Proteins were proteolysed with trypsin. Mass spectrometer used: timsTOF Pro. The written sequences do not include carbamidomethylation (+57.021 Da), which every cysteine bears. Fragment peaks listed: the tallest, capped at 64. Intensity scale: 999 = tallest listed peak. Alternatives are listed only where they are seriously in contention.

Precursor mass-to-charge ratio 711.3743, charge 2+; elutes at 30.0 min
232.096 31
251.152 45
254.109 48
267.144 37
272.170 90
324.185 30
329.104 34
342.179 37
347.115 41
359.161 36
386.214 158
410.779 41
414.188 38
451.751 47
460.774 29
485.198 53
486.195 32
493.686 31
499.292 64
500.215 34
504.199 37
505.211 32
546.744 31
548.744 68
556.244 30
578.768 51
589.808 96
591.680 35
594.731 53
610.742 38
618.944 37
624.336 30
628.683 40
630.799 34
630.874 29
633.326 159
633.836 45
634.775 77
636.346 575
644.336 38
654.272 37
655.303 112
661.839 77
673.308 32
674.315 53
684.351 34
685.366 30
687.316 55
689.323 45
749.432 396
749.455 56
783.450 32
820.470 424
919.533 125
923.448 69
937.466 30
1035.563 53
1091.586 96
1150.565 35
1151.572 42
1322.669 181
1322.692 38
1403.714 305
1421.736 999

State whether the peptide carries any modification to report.
None to report.

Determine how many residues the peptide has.
14 residues long.

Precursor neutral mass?
1420.734 Da, where the mass equals 2 times (m/z − 1.00728).

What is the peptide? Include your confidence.
VGSSGDVALHINPR
Certainty: confident, 99%

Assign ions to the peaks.
272.170 y2; 386.214 y3; 499.292 y4; 636.346 y5; 749.432 y6; 820.470 y7; 919.533 y8; 1091.586 y10; 589.808 y11^2+; 633.326 y12^2+; 1322.669 y13; 661.839 y13^2+; 673.308 b8; 923.448 b10; 1150.565 b12; 485.198 b6-H2O; 655.303 b8-H2O; 1421.736 parent; 347.115 internal-SSGD; 1151.572 b12 iso1